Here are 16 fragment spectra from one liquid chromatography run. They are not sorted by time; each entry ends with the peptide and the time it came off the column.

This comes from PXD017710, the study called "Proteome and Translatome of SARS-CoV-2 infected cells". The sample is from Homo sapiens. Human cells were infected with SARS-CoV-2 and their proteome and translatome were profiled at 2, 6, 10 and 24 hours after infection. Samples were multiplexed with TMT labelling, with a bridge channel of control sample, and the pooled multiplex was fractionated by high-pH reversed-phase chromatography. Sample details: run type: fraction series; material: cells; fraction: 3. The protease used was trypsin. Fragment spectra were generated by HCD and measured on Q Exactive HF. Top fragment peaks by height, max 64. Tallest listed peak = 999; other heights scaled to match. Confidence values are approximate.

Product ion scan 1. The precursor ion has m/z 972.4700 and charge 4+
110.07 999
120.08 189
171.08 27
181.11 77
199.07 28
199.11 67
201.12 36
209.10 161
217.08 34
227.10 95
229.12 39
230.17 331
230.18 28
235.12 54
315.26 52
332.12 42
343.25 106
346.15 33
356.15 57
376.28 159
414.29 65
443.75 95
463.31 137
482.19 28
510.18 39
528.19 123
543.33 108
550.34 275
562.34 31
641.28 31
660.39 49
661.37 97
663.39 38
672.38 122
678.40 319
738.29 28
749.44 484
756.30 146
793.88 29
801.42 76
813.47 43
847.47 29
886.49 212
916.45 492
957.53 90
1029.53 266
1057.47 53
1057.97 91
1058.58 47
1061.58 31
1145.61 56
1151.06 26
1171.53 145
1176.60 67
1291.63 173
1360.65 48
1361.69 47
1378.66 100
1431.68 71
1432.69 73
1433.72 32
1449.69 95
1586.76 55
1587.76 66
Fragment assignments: 110.07: imm H, 120.08: imm F, 181.11: AH-CO internal, 199.07: SE-H2O internal, 199.11: PE-CO internal, 201.12: DL-CO internal, 209.10: AH internal, 217.08: SE internal, 227.10: PE internal, 229.12: DL internal, 230.17: tag ion, 235.12: HP internal, 315.26: a1+, 343.25: b1+, 356.15: PEE internal, 376.28: y1+, 414.29: b2+, 443.75: y6++, 463.31: y2+, 528.19: PEEGD internal, 543.33: b3+, 550.34: y3+, 641.28: PEEGDL internal, 660.39: y4-H2O+, 661.37: y4-NH3+, 672.38: b4+, 678.40: y4+, 749.44: y5+, 793.88: b12++, 801.42: b5+, 886.49: y6+, 916.45: b6+, 957.53: y7+, 1029.53: b7+, 1057.47: b17++, 1057.97: b17++ isotope, 1058.58: y8+, 1145.61: y9+, 1151.06: y20++, 1171.53: b19++, 1176.60: b8+, 1291.63: b9+, 1360.65: b10-H2O+, 1361.69: y11+, 1378.66: b10+, 1431.68: b11-H2O+, 1432.69: b11-H2O+ isotope, 1449.69: b11+, 1586.76: b12+, 1587.76: b12+ isotope
Best match: [TMT6plex]-LAEEEDLFDSAHPEEGDLDLASESTAHAQSSK[TMT6plex], very high
Probable second peptide in the scan: [TMT6plex]-VIQNEFTVGEEC[Carbamidomethyl]ELETM[Oxidation]TGEK[TMT6plex] [z=3] - 562.34: y3+, 663.39: y4+, 813.47: b5+, 1061.58: b7+
RT: 94.5 min

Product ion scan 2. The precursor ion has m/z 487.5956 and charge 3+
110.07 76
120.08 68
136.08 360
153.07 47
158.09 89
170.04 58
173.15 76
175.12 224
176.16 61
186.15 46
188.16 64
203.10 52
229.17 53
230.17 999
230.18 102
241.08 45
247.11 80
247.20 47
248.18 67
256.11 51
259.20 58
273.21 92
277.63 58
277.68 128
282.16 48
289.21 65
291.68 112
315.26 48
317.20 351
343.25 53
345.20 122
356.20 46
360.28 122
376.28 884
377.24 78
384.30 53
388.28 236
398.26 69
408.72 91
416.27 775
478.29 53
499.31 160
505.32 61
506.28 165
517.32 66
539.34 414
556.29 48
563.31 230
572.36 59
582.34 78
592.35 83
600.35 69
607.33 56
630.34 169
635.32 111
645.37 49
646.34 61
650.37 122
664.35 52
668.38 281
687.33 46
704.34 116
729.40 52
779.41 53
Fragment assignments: 136.08: imm Y, 230.17: tag ion, 289.21: a1+, 317.20: b1+, 376.28: y1+, 388.28: a2+, 398.26: b2-H2O+, 416.27: b2+, 499.31: b3-CH4SO+, 539.34: y2+, 563.31: b3+, 600.35: b4-CH4SO+, 646.34: b4-H2O+, 650.37: y3-H2O+, 664.35: b4+, 668.38: y3+, 729.40: b5-CH4SO+, 779.41: y4-H2O+
Best match: [TMT6plex]-SVM[Oxidation]TEEYK[TMT6plex], very high
RT: 30.7 min

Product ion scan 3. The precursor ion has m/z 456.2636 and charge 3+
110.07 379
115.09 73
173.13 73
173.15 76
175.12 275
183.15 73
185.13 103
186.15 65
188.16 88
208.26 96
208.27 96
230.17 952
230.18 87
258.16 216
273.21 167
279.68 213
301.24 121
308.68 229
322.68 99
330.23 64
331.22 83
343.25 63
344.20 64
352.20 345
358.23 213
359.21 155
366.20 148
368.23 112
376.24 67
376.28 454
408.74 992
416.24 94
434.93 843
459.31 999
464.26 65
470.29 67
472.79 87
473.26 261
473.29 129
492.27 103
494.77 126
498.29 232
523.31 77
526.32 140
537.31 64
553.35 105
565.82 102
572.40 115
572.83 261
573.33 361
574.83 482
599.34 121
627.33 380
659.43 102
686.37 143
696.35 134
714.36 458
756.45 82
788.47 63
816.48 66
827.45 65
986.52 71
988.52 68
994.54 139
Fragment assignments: 230.17: tag ion, 258.16: b2++, 322.68: b3++, 331.22: a1+, 359.21: b1+, 366.20: b4++, 376.28: y1+, 434.93: prec-CH4SO+++, 459.31: y2-CH4SO+, 498.29: b2-NH3+, 523.31: y2+, 572.40: y3-CH4SO+, 627.33: b3-NH3+, 659.43: y4-CH4SO+, 714.36: b4-NH3+, 788.47: y5-CH4SO+, 827.45: b5-NH3+
Best match: [TMT6plex]-ERESIM[Oxidation]K[TMT6plex], very high
RT: 14.8 min

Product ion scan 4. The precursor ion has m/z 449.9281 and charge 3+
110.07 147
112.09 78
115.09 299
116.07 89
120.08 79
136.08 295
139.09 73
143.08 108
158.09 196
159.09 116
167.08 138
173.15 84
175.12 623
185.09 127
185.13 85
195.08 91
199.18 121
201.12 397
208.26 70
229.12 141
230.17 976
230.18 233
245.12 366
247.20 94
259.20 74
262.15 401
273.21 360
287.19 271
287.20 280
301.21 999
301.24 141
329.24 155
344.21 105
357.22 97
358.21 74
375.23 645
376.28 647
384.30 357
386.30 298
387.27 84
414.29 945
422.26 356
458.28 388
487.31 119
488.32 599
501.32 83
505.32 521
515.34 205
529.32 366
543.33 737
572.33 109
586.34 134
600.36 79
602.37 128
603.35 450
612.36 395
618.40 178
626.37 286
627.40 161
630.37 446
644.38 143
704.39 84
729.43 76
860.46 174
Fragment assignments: 112.09: imm R-NH3, 158.09: y1-NH3+, 175.12: y1+, 201.12: IS internal, 229.12: DI internal, 230.17: tag ion, 245.12: y2-NH3+, 262.15: y2+, 273.21: a1+, 301.21: b1+, 357.22: y3-H2O+, 358.21: y3-NH3+, 375.23: y3+, 386.30: a2+, 414.29: b2+, 488.32: y4+, 515.34: a3+, 543.33: b3+, 603.35: y5+, 626.37: b4-H2O+, 644.38: b4+, 704.39: y6+, 860.46: b6+
Best match: [TMT6plex]-AIETTDIISR, very high
RT: 58.9 min

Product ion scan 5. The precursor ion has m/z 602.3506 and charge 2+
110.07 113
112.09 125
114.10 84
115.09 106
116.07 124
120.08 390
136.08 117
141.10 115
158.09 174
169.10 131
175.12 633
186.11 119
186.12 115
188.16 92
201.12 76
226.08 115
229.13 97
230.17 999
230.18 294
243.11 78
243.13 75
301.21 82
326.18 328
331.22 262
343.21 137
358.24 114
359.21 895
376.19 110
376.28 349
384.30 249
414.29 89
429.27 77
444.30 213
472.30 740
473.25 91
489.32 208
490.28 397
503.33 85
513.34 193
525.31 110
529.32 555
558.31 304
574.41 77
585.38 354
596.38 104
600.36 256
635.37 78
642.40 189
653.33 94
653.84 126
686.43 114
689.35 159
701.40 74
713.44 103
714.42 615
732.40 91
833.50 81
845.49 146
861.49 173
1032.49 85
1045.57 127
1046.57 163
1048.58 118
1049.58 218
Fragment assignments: 112.09: imm R-NH3, 120.08: imm F, 141.10: PA-CO internal, 158.09: y1-NH3+, 169.10: PA internal, 175.12: y1+, 229.13: y2-NH3+, 230.17: tag ion, 243.13: LE internal, 326.18: y3-NH3+, 331.22: a1+, 343.21: y3+, 359.21: b1+, 444.30: a2+, 472.30: b2+, 473.25: y4-NH3+, 490.28: y4+, 585.38: b3+, 686.43: a4+, 714.42: b4+, 732.40: y6+, 833.50: a5+, 845.49: y7+, 861.49: b5+
Best match: [TMT6plex]-EILEFPAR, very high
RT: 76.8 min

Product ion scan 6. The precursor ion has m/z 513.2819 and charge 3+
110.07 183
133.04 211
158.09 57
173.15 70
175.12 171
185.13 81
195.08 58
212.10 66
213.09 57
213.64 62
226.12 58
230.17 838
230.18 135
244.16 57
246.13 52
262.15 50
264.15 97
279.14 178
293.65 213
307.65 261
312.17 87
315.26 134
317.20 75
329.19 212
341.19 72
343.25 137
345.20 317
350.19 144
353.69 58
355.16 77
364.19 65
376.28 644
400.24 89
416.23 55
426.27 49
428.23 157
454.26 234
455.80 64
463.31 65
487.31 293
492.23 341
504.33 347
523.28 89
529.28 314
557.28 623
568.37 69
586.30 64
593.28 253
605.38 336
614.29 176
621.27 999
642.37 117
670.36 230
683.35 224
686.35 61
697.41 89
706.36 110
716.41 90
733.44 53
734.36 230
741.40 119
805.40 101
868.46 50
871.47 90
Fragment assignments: 230.17: tag ion, 244.16: y2-NH3++, 317.20: a1+, 345.20: b1+, 376.28: y1+, 428.23: b2-CH4SO+, 487.31: y2-NH3+, 492.23: b2+, 504.33: y2+, 557.28: b3-CH4SO+, 593.28: a3+, 605.38: y3+, 621.27: b3+, 670.36: b4-CH4SO+, 706.36: a4+, 716.41: y4-NH3+, 733.44: y4+, 734.36: b4+, 741.40: b5-CH4SO+, 805.40: b5+
Best match: [TMT6plex]-DM[Oxidation]EIAQTQK[TMT6plex], very high
RT: 25.6 min

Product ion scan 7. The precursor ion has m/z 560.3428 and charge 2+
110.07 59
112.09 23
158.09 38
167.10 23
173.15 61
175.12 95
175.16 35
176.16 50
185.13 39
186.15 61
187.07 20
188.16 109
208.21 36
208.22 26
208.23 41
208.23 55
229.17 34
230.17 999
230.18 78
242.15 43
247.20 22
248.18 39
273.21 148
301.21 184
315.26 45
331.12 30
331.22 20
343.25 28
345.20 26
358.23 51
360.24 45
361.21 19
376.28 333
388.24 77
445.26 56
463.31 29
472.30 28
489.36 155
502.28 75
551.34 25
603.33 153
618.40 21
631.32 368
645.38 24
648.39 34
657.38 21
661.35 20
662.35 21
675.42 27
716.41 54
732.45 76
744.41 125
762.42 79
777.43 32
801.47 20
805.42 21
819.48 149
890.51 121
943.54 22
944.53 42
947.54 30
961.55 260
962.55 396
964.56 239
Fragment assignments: 230.17: tag ion, 273.21: a1+, 301.21: b1+, 331.12: SGGE internal, 360.24: a2+, 376.28: y1+, 388.24: b2+, 445.26: b3+, 489.36: y2+, 502.28: b4+, 551.34: prec-H2O++, 603.33: a5+, 618.40: y3+, 631.32: b5+, 675.42: y4+, 716.41: a6+, 732.45: y5+, 744.41: b6+, 801.47: y6-H2O+, 819.48: y6+
Best match: [TMT6plex]-ASGGEIK[TMT6plex], very high
RT: 19.5 min

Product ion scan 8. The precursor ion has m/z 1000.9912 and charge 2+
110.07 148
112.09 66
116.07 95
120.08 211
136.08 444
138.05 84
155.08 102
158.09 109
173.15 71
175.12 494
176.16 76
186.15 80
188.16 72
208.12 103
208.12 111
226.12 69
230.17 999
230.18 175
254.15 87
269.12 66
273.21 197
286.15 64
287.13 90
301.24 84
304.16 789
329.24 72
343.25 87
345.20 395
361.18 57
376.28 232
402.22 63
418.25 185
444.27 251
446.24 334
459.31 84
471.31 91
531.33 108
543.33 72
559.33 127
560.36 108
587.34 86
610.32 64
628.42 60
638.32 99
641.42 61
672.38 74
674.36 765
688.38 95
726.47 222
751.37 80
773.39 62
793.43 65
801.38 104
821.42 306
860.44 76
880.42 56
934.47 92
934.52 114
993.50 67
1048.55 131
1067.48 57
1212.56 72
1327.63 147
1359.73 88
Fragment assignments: 112.09: imm R-NH3, 120.08: imm F, 136.08: imm Y, 158.09: y1-NH3+, 175.12: y1+, 230.17: tag ion, 286.15: y2-H2O+, 287.13: y2-NH3+, 304.16: y2+, 345.20: b1+, 418.25: a2+, 446.24: b2+, 531.33: a3+, 559.33: b3+, 674.36: b4+, 793.43: a5+, 821.42: b5+, 1048.55: b7+, 1067.48: y9+, 1327.63: y11+
Best match: [TMT6plex]-DTIDFLNYTVNGDER, very high
RT: 103.9 min

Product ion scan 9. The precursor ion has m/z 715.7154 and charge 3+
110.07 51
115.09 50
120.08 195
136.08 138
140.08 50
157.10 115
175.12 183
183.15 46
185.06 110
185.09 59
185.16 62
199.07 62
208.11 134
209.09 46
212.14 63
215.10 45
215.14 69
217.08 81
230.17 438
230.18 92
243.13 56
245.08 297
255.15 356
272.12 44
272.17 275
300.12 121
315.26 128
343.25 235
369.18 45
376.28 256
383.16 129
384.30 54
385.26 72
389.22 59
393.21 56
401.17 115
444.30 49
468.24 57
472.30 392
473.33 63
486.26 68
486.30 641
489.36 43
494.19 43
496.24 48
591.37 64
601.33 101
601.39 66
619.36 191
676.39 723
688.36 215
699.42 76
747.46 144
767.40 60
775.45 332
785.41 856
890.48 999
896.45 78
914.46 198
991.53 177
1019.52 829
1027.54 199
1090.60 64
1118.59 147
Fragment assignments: 120.08: imm F, 157.10: GV internal, 175.12: y1+, 185.09: PS internal, 199.07: DT-H2O internal, 215.10: VD internal, 215.14: TL internal, 217.08: DT internal, 230.17: tag ion, 243.13: IE internal, 245.08: DE internal, 255.15: y2-NH3+, 272.12: GVD internal, 272.17: y2+, 300.12: PSD internal, 315.26: a1+, 343.25: b1+, 385.26: y3+, 393.21: y7++, 401.17: GVDE internal, 444.30: a2+, 472.30: b2+, 486.30: y4+, 591.37: a3+, 601.33: y5+, 619.36: b3+, 676.39: b4+, 688.36: y6+, 747.46: a5+, 767.40: y7-H2O+, 775.45: b5+, 785.41: y7+, 890.48: b6+, 896.45: y8-H2O+, 914.46: y8+, 991.53: a7+, 1019.52: b7+, 1027.54: y9+, 1090.60: a8+, 1118.59: b8+
Best match: [TMT6plex]-IEFGVDEVIEPSDTLPR, very high
RT: 119.1 min

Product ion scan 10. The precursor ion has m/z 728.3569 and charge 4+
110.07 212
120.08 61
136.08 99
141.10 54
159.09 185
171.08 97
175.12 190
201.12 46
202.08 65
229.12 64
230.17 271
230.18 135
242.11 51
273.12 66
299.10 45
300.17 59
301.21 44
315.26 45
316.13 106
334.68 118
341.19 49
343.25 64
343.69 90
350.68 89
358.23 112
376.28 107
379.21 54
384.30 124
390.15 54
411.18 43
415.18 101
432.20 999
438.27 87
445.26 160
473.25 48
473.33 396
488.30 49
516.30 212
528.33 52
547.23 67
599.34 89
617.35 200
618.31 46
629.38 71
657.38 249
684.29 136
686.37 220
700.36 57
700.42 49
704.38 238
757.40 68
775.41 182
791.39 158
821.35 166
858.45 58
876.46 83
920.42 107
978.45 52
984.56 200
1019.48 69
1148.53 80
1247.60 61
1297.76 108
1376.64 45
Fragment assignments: 110.07: imm H, 159.09: imm W, 175.12: y1+, 201.12: EV-CO internal, 202.08: SN internal, 229.12: EV internal, 230.17: tag ion, 273.12: SNA internal, 300.17: LW internal, 316.13: WE internal, 358.23: b1+, 390.15: HHD internal, 411.18: y6++, 415.18: y3-NH3+, 432.20: y3+, 445.26: b2+, 488.30: a3+, 516.30: b3+, 547.23: y4+, 599.34: b4-H2O+, 617.35: b4+, 684.29: y5+, 686.37: b5-H2O+, 704.38: b5+, 757.40: b6-H2O+, 775.41: b6+, 821.35: y6+, 858.45: b7-H2O+, 876.46: b7+, 920.42: y7+, 1019.48: y8+, 1148.53: y9+, 1247.60: y10+, 1376.64: y11+
Best match: [TMT6plex]-QSATSATSSNALWEVEVVHHDPC[Carbamidomethyl]R, very high
RT: 64.3 min

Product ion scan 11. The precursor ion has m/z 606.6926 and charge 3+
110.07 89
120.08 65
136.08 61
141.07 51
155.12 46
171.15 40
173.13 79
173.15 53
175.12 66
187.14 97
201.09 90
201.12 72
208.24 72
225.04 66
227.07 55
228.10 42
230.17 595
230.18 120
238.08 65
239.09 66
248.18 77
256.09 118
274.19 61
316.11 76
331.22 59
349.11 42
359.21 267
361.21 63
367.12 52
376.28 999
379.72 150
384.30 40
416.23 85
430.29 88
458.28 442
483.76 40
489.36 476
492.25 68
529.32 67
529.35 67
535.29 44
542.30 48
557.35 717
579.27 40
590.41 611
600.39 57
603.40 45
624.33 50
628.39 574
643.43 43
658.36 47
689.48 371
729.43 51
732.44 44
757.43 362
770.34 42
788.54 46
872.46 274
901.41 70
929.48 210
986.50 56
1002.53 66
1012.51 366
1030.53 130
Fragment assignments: 173.13: TV-CO internal, 201.09: AE internal, 201.12: TV internal, 230.17: tag ion, 316.11: AED internal, 331.22: a1+, 359.21: b1+, 376.28: y1+, 430.29: a2+, 458.28: b2+, 489.36: y2+, 529.35: a3+, 557.35: b3+, 590.41: y3+, 600.39: a4+, 628.39: b4+, 689.48: y4+, 729.43: a5+, 757.43: b5+, 788.54: y5+, 872.46: b6+, 929.48: b7+, 1002.53: a8+, 1012.51: b8-H2O+, 1030.53: b8+
Best match: [TMT6plex]-EVVAEDGTVVTIK[TMT6plex], very high
RT: 77.0 min

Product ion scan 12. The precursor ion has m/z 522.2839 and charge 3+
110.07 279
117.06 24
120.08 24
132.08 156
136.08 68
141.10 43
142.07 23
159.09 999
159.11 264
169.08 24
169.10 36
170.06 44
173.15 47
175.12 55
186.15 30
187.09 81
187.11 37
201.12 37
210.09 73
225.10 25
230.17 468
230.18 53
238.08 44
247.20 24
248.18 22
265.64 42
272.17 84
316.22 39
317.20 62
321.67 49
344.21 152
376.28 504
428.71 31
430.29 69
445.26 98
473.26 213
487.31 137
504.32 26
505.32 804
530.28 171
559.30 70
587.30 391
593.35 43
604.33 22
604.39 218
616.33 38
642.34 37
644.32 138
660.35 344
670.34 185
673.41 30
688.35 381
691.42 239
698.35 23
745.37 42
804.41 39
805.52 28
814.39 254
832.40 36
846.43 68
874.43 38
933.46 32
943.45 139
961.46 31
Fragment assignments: 159.09: imm W, 159.11: SV-CO internal, 169.10: SV-H2O internal, 187.11: SV internal, 230.17: tag ion, 316.22: a1+, 344.21: b1+, 376.28: y1+, 445.26: a2+, 473.26: b2+, 487.31: y2-H2O+, 505.32: y2+, 530.28: b3+, 559.30: a4+, 587.30: b4+, 604.39: y3+, 660.35: a5+, 670.34: b5-H2O+, 673.41: y4-H2O+, 688.35: b5+, 691.42: y4+, 846.43: a6+, 874.43: b6+, 933.46: a7+, 943.45: b7-H2O+, 961.46: b7+
Best match: [TMT6plex]-NEGGTWSVEK[TMT6plex], very high
RT: 48.7 min

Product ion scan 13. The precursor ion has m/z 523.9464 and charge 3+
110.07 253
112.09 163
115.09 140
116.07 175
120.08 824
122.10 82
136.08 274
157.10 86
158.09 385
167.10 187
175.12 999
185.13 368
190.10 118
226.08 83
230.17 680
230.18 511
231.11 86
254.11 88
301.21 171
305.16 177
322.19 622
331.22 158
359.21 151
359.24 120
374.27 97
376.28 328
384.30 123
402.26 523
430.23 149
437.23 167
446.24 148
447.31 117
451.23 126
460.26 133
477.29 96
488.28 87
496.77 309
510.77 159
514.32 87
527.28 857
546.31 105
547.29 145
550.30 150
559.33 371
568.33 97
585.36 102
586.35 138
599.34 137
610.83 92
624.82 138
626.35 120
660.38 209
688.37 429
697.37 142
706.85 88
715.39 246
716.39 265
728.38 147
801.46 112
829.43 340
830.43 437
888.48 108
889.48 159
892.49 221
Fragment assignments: 112.09: imm R-NH3, 120.08: imm F, 158.09: y1-NH3+, 175.12: y1+, 230.17: tag ion, 305.16: y2-NH3+, 322.19: y2+, 331.22: b1+, 437.23: b5++, 451.23: y3+, 460.26: b2+, 510.77: b6++, 550.30: y4+, 599.34: b3-NH3+, 624.82: b8++, 697.37: y5+, 728.38: b4-NH3+
Best match: [TMT6plex]-TEREQFVEFR, very high
RT: 40.9 min

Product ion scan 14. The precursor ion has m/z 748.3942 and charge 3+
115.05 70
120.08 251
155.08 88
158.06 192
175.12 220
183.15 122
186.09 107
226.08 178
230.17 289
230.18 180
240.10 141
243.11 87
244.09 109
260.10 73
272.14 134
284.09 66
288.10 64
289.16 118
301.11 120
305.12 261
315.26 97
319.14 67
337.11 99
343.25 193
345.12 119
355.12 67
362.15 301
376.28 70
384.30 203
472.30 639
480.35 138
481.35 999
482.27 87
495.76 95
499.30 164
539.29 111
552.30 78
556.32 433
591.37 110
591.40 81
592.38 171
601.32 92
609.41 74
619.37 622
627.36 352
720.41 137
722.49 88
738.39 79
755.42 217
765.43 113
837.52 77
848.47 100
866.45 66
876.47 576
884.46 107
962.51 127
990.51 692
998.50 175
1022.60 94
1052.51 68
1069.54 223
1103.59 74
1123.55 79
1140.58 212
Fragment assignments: 120.08: imm F, 155.08: GP internal, 175.12: y1+, 186.09: AN internal, 226.08: NE-H2O internal, 230.17: tag ion, 243.11: QN internal, 244.09: NE internal, 272.14: y2-NH3+, 289.16: y2+, 315.26: a1+, 343.25: b1+, 472.30: b2+, 482.27: y4-NH3+, 499.30: y4+, 539.29: y5-NH3+, 556.32: y5+, 591.37: a3+, 619.37: b3+, 627.36: y6+, 738.39: y7-NH3+, 755.42: y7+, 848.47: a5+, 866.45: y8-H2O+, 876.47: b5+, 884.46: y8+, 962.51: a6+, 990.51: b6+, 998.50: y9+, 1052.51: y10-NH3+, 1069.54: y10+, 1103.59: b7+, 1123.55: y11-NH3+, 1140.58: y11+
Best match: [TMT6plex]-IEFEQNLAANEQAGPINR, very high
RT: 82.2 min

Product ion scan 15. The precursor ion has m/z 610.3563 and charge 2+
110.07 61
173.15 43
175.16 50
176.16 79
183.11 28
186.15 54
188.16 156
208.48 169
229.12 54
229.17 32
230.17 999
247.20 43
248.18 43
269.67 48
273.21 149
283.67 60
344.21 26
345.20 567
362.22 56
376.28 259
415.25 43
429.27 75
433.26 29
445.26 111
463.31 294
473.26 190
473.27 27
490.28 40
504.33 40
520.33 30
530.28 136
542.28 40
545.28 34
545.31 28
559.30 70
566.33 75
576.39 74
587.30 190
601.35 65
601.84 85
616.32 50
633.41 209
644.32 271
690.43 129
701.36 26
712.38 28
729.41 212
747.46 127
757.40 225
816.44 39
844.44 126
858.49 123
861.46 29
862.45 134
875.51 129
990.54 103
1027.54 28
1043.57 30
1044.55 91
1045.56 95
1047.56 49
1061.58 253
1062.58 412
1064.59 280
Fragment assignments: 230.17: tag ion, 345.20: b1+, 376.28: y1+, 445.26: a2+, 463.31: y2+, 473.26: b2+, 559.30: a3+, 576.39: y3+, 587.30: b3+, 601.35: prec-H2O++, 601.84: prec-NH3++, 633.41: y4+, 644.32: b4+, 729.41: a5+, 747.46: y5+, 757.40: b5+, 816.44: a6+, 844.44: b6+, 858.49: y6-NH3+, 875.51: y6+
Best match: [TMT6plex]-DQNGLSK[TMT6plex], very high
RT: 20.9 min

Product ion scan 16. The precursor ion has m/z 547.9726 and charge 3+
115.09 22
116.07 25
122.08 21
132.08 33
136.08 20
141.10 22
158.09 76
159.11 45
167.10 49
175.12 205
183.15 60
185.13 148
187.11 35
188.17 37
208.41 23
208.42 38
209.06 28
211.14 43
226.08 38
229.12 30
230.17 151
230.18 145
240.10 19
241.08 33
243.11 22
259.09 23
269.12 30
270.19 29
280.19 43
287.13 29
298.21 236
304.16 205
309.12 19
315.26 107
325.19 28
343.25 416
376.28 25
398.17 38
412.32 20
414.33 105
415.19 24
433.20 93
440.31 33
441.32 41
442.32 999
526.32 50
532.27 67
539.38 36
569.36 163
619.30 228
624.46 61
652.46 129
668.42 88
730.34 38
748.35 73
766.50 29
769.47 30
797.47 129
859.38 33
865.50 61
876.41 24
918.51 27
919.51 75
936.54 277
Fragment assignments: 158.09: y1-NH3+, 159.11: SV-CO internal, 175.12: y1+, 183.15: PL-CO internal, 187.11: SV internal, 211.14: PL internal, 229.12: VE internal, 230.17: tag ion, 241.08: EE-H2O internal, 243.11: NQ internal, 259.09: EE internal, 287.13: y2-NH3+, 304.16: y2+, 315.26: a1+, 325.19: PLN internal, 343.25: b1+, 414.33: a2+, 415.19: y3-H2O+, 433.20: y3+, 442.32: b2+, 532.27: y4+, 539.38: b3+, 619.30: y5+, 624.46: a4+, 652.46: b4+, 730.34: y6-H2O+, 748.35: y6+, 766.50: b5+, 859.38: y7-NH3+, 876.41: y7+
Best match: [TMT6plex]-LVPLNQESVEER, very high
RT: 65.4 min